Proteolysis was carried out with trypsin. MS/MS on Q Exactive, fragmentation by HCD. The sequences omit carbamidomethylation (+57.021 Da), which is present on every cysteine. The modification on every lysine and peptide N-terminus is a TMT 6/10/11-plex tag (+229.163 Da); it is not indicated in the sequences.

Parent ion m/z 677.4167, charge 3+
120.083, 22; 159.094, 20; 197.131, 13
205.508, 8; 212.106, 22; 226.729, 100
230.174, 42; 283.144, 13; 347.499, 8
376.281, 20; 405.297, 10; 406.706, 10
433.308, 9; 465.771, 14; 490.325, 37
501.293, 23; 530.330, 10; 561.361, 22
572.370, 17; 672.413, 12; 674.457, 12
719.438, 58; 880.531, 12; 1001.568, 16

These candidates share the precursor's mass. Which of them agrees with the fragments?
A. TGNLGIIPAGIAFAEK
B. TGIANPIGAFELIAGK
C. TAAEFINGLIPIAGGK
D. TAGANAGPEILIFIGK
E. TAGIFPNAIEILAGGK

TAGIFPNAIEILAGGK, labeled E. Count of matched b and y ions: 2 for A, 3 for B, 5 for C, 3 for D and 8 for E.

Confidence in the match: 99%
Explained peaks: 376.281 y1+, 433.308 y2+, 490.325 y3+, 561.361 y4+, 674.457 y5+, 572.370 b4+, 719.438 b5+, 1001.568 b8+, 212.106 int. PN, 283.144 int. PNA, 120.083 F immonium, 230.174 cleaved tag